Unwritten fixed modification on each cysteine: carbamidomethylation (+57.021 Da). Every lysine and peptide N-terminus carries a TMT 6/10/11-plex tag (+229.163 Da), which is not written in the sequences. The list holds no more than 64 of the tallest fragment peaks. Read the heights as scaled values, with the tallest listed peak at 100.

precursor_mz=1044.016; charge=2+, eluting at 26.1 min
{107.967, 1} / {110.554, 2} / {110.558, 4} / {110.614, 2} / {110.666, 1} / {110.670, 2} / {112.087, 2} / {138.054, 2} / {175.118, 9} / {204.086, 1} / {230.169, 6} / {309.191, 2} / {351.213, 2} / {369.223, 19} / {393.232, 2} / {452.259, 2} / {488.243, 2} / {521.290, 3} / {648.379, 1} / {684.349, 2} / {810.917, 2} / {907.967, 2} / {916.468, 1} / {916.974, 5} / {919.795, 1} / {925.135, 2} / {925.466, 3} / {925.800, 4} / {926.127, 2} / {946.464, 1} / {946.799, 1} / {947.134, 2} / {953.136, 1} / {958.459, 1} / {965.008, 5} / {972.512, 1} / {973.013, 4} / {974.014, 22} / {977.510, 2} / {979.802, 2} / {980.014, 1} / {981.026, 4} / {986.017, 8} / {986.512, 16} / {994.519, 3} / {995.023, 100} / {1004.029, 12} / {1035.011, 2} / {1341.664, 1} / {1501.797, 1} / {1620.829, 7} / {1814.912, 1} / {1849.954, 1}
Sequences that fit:
- YQYSGVNSGRPVT(ph)PPR | fairly confident, 90%
Modified residues: phosphorylation on T13
Formula: C86[13C]4H141N25[15N]O29P
Theoretical neutral mass: 2086.0200 Da
Protein match: Serine/threonine-protein phosphatase (ppp1cb, Q1JPZ8)
Measured neutral mass: 2086.017 Da
Residues the ladder does not order: S4-R10, P11-T13
Fragment assignments: 175.118 = y1; 369.223 = y3; 393.232 = b1; 521.290 = b2; 684.349 = b3; 1341.664 = b10; 351.213 = y3-H2O; 452.259 = y4-H3PO4; 648.379 = y6-H3PO4; 1620.829 = b13-H3PO4; 810.917 = b13-H3PO4^2; 1814.912 = b15-H3PO4; 907.967 = b15-H3PO4^2; 995.023 = precursor-H3PO4^2; 1035.011 = precursor-H2O^2; 112.087 = imm R-NH3; 230.169 = cleaved tag

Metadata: Sample origin: Danio rerio. Experimental condition: material: liver; extract: IMAC phosphopeptide enrichment; tmt mix: wild type and elovl6 knockout livers. The proteins were cleaved with trypsin. Fragment spectra were generated by HCD and measured on Q Exactive Plus.